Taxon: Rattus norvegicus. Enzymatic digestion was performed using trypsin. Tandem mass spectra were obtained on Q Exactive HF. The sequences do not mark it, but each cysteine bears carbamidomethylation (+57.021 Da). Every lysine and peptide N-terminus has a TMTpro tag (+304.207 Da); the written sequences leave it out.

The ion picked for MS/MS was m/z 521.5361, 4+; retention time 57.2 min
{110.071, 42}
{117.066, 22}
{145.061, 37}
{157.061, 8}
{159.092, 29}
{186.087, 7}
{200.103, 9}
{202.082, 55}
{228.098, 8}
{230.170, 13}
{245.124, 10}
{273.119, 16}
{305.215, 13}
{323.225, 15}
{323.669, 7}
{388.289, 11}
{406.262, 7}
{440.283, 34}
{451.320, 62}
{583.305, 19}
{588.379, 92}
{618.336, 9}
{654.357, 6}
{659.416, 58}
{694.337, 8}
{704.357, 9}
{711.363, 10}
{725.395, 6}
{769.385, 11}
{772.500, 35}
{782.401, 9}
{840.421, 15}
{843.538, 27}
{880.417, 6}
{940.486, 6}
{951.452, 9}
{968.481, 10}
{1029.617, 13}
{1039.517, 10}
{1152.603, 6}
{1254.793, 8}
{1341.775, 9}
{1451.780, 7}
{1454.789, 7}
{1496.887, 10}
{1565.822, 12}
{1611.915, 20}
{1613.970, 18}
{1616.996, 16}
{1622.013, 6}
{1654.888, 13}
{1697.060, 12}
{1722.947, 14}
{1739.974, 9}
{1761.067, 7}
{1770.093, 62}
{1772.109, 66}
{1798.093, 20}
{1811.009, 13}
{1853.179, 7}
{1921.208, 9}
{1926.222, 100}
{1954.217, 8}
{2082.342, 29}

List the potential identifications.
SGGAAQDYWALAHK
How sure: almost certain

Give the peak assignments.
  110.071 immonium H
  159.092 immonium W
  186.087 internal GGA
  200.103 internal GAA
  305.215 tag ion
  451.320 y1
  588.379 y2
  654.357 y8++
  659.416 y3
  772.500 y4
  843.538 y5
  1029.617 y6